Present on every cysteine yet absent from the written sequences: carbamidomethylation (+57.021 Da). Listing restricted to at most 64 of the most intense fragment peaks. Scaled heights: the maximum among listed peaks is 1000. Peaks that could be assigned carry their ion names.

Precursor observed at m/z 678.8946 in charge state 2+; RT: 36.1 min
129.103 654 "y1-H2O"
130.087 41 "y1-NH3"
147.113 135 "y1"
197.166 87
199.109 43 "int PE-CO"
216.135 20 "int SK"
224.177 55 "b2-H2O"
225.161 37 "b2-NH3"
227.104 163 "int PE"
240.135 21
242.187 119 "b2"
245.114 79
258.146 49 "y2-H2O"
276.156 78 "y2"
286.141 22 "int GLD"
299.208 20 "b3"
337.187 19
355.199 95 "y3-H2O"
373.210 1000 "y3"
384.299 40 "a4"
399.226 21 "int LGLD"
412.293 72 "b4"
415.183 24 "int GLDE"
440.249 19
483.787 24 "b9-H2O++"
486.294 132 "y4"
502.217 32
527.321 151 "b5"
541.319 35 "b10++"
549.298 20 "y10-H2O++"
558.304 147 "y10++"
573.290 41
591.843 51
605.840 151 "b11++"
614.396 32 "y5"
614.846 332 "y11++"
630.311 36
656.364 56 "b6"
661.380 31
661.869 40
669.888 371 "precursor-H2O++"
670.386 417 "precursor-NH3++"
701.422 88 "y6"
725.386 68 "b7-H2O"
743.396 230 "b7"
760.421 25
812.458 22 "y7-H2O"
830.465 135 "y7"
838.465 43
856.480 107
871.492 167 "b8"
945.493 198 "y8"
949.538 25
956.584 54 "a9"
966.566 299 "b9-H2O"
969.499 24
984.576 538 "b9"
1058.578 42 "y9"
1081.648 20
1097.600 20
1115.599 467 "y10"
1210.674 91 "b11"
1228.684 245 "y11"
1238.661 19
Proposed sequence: KLGLDESKLPEK
Reliability: 0.99
Formula: C60H105N15O20
Intensity explained: 91%
Protein match: Probable methyltransferase-like protein 25 (METTL25, Q8N6Q8)
Location: 517-528
Organism: Homo sapiens

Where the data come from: Biological source: Homo sapiens. The protease used was trypsin. Precursors were fragmented using HCD.